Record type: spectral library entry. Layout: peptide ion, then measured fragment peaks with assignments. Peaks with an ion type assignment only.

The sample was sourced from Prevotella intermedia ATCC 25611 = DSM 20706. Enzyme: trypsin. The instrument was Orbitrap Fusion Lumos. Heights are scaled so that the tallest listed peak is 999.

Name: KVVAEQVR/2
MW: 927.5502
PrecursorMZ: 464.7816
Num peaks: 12
84.080 632 immonium K-NH3
101.107 94 a1
175.119 110 y1
200.175 40 a2
210.160 60 b2-H2O
228.170 74 b2
402.247 61 y3
456.267 38 precursor-NH3²⁺
531.288 48 y4
602.325 336 y5
701.392 999 y6
800.461 459 y7
Assignment confidence: almost certain

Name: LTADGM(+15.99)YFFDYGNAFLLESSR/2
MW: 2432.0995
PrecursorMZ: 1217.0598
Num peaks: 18
175.118 170 y1
205.064 161 int GM(+15.99)
215.139 149 b2
320.091 243 int DGM(+15.99)
349.183 483 y3
478.223 472 y4
591.309 361 y5
704.328 210 b7-CH4SO
704.393 252 y6
851.465 310 y7
922.501 181 y8
923.498 209 y8+i
1036.538 257 y9
1093.561 631 y10
1256.629 758 y11
1371.651 837 y12
1518.716 999 y13
1665.781 705 y14
Assignment confidence: almost certain

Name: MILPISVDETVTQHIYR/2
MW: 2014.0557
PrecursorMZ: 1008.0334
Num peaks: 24
136.076 106 immonium Y
175.118 110 y1
183.149 495 int LP-CO
211.144 395 int LP
217.136 641 a2
245.131 751 b2
280.165 252 int PIS-H2O
298.176 240 int PIS
338.181 287 y2
358.216 155 b3
512.272 230 int PISVD
588.325 218 y4
716.381 143 y5
817.429 314 y6
829.428 563 y14²⁺
916.494 170 y7
1017.553 179 y8
1018.549 210 y8+i
1146.592 439 y9
1261.615 975 y10
1360.681 488 y11
1447.714 999 y12
1560.805 168 y13
1657.849 849 y14
Assignment confidence: almost certain

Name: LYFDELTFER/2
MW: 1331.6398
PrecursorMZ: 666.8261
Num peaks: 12
120.080 141 immonium F
136.075 425 immonium Y
175.119 152 y1
249.160 658 a2
277.154 210 b2
451.230 64 y3
552.278 170 y4
776.392 47 y6-H2O
794.404 249 y6
909.430 442 y7
1056.498 999 y8
1219.562 164 y9
Assignment confidence: almost certain

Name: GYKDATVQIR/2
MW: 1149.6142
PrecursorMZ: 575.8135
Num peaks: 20
84.080 143 immonium K-NH3
86.096 35 immonium L/I
136.075 149 immonium Y
175.118 99 y1
193.096 347 a2
221.092 67 b2
244.128 55 int KD
288.202 41 y2
292.165 38 int YK
416.261 63 y3
446.203 34 b4-H2O
457.261 65 y8-NH3²⁺
464.212 129 b4
465.772 369 y8²⁺
515.330 72 y4
535.250 38 b5
616.377 218 y5
687.414 428 y6
802.440 999 y7
930.533 181 y8
Assignment confidence: almost certain